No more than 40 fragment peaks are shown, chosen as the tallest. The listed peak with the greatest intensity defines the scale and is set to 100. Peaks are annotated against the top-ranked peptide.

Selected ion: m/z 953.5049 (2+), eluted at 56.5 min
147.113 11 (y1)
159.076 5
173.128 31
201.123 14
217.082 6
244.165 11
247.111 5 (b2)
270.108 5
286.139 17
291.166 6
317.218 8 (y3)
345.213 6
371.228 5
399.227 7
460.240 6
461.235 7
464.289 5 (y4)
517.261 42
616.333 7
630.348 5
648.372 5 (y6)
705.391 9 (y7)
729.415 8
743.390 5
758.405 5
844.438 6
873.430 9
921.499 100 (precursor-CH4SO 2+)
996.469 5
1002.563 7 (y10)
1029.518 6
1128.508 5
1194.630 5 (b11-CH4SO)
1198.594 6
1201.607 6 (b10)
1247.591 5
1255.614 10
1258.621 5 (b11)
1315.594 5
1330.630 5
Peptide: VM(ox)VC(cam)LREPSLGPSFGIK
Probability correct: 0.90
Calculated mass: 1904.9852 Da; Error: +5.3 ppm; Matched intensity: 39%; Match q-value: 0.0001; Order taken from the database: V1-M2, V3-E7, P8-L10, P12-S13, G15-I16
Another precursor seems to contribute: AVDLLM(ox)AM(ox)ANDLGVDTPK, charge 2, m/z 953.47; its peaks: 244.165 = y2, 286.139 = b3, 345.213 = y3, 460.240 = y4, 616.333 = y6, 729.415 = y7, 844.438 = y8, 1029.518 = y10, 1247.591 = y12

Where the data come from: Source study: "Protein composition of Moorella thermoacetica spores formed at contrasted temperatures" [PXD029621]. The sample was obtained from Moorella thermoacetica ATCC 39073. Conditions of this sample: strain: ATCC 39073; material: spores; treatment: sporulation at 55 °C; medium: meat liver agar; extract: total spore protein extract. The proteins had been digested by trypsin. Fragment spectra were generated by HCD and measured on Exactive Plus.